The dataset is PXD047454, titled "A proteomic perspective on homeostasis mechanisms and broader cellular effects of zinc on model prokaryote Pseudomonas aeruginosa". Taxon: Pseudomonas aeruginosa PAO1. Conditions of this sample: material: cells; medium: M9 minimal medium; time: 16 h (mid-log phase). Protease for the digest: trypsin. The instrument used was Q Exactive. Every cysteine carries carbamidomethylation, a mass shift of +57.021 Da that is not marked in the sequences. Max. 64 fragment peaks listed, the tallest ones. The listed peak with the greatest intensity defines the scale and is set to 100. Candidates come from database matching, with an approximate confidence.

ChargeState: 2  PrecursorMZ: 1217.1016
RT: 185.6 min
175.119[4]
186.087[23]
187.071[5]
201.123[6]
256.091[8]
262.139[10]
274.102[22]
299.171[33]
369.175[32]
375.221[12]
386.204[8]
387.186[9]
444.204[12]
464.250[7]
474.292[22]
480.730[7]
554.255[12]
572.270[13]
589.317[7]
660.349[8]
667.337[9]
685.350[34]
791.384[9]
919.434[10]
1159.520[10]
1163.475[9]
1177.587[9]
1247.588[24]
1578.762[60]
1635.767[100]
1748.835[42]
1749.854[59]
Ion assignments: int GQ (186.087); b2 (187.071); int SL (201.123); b3-H2O (256.091); y2 (262.139); b3 (274.102); int LGQ (299.171); b4-H2O (369.175); y3 (375.221); int SLGQ (386.204); b4 (387.186); b5 (444.204); y4 (474.292); b6-H2O (554.255); b6 (572.270); y5 (589.317); y6 (660.349); b7-H2O (667.337); b7 (685.350); y7 (791.384); y10-NH3 (1159.520); y11 (1247.588); y14 (1578.762); y15 (1635.767); y16 (1748.835)
Putative peptide: DASLGQILGPSFAQEQMADVIDK
Estimated confidence: secure, 99%
Modified residues: none
Protein match: Sulfite reductase (cysI, Q9I2Q7)
Precursor neutral mass: 2432.189 Da